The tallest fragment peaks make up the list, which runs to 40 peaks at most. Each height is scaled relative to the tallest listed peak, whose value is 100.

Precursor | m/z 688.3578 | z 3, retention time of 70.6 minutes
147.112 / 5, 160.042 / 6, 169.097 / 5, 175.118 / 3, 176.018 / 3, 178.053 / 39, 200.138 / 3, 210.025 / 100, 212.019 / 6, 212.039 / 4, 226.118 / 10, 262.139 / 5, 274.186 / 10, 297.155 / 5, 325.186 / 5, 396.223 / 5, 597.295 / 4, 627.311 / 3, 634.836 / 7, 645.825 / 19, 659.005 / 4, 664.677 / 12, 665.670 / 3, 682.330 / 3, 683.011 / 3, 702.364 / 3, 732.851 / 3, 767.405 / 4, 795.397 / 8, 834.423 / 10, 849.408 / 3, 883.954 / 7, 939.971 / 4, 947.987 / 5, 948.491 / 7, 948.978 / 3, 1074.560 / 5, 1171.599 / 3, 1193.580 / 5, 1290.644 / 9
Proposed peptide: unidentified
Neutral mass: 2062.052 Da

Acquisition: Organisms in this study: Homo sapiens and Mus musculus. The digesting enzyme was trypsin. Tandem mass spectra were obtained on Q Exactive.